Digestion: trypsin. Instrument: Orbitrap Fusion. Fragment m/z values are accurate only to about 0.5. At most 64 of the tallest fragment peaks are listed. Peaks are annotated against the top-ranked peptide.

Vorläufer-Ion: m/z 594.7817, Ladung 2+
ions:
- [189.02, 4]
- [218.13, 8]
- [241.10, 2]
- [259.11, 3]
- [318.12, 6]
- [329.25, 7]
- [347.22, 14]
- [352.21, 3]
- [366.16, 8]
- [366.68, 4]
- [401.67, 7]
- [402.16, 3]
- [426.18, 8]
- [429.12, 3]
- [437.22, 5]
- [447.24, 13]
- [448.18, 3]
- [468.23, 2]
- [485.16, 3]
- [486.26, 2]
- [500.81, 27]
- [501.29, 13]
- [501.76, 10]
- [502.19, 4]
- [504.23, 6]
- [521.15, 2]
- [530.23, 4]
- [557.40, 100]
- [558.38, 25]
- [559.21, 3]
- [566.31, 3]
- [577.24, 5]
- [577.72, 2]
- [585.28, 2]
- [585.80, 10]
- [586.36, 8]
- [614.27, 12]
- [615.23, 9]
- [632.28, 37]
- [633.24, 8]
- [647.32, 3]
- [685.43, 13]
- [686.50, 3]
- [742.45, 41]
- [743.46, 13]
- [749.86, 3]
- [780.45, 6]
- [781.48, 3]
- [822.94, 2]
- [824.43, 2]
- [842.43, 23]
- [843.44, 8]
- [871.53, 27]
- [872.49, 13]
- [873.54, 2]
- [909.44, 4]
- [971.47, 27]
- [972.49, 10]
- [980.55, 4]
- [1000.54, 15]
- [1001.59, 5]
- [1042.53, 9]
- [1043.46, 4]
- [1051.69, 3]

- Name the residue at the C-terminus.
  K (lysine).

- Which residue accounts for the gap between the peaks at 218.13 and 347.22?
  Taking the difference yields 129.09, in agreement with glutamate (E), residue mass 129.04.

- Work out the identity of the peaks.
  189.02 → b2
218.13 → y2
318.12 → b3
329.25 → y3-H2O
347.22 → y3
429.12 → b4-H2O
447.24 → b4
448.18 → b4 M+1
500.81 → y9(2+)
504.23 → b5
557.40 → y5
558.38 → y5 M+1
566.31 → y10(2+)
585.80 → precursor-H2O(2+)
614.27 → b6-H2O
632.28 → b6
633.24 → b6 M+1
685.43 → y6
686.50 → y6 M+1
742.45 → y7
743.46 → y7 M+1
824.43 → b8-H2O
842.43 → b8
843.44 → b8 M+1
871.53 → y8
872.49 → y8 M+1
971.47 → b9
972.49 → b9 M+1
1000.54 → y9
1001.59 → y9 M+1
1042.53 → b10
1043.46 → b10 M+1

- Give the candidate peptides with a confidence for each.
  GMEEGQPIEAK, confident

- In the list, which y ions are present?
  y2, y3, y5, y6, y7, y8, y9 and y10.

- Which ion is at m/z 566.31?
  The peak at m/z 566.31 is assigned to y10(2+), which represents the last 10 residues (MEEGQPIEAK), charge 2+.